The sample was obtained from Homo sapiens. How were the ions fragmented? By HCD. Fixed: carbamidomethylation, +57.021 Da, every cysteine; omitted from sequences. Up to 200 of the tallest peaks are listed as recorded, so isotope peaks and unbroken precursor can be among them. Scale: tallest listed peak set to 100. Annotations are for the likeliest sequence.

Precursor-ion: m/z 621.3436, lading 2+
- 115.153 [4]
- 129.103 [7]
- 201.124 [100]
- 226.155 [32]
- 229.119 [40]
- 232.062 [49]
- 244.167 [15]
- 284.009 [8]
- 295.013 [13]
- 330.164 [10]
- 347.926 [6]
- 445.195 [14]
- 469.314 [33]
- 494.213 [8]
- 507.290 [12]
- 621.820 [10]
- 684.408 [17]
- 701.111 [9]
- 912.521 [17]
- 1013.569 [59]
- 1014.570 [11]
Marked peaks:
y2 +PK	244.167
y4 +PK	469.314
y6 +NT	684.408
y8 +DI	912.521
y9 +T	1013.569
y9(2+)	507.290
b2 +DI	229.119
b3 +T	330.164
b4 +D	445.195
y1-18	129.103
y2-18	226.155
a2	201.124
y9+i	1014.570
Peptide call: DITDINTPKPK - confident, 99%
Mods: none
Elemental formula: C54H92N14O19
Monoisotopic mass: 1240.6663 Da
Precursor mass error: +5.1 ppm
Matched intensity: 78%
Bond coverage: 6 of 10
Protein match: Neprilysin (MME, P08473)
Protein positions: 9-19